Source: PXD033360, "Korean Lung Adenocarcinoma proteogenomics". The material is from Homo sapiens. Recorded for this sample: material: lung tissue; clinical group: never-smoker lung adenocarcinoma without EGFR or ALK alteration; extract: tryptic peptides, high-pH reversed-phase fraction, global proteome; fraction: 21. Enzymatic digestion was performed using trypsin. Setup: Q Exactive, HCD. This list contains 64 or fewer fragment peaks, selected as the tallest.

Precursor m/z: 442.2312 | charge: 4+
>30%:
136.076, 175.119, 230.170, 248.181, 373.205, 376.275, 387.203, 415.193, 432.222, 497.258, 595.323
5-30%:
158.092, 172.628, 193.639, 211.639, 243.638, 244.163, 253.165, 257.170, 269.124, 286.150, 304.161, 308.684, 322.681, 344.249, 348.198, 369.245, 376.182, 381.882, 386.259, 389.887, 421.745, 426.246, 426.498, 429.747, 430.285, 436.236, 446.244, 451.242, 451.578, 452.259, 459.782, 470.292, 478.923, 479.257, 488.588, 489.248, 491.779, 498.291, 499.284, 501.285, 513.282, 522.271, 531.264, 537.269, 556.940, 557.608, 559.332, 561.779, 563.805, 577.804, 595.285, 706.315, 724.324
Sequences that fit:
1. [TMT6plex]-REEELREYQER: 0.99
PTMs: a TMT 6/10/11-plex tag on the N-terminus | Formula: C71[13C]4H121N22[15N]O26 | Precursor error: -0.0 ppm | Protein: Eukaryotic translation initiation factor 3 subunit A (EIF3A, Q14152) | Protein's organism: Homo sapiens | Order not shown by the fragments: L5-R6
Ions assigned:
136.076: immonium Y
158.092: y1-NH3
175.119: y1
193.639: b1^2
230.170: cleaved tag
286.150: y2-H2O
304.161: y2
322.681: b3^2
348.198: b6^3
387.203: b4^2
415.193: y3-NH3
432.222: y3
497.258: y7^2
498.291: b2-NH3
513.282: b6-NH3^2
531.264: b10^3
561.779: y8^2
577.804: b7-NH3^2
595.285: y4
706.315: y5-H2O
724.324: y5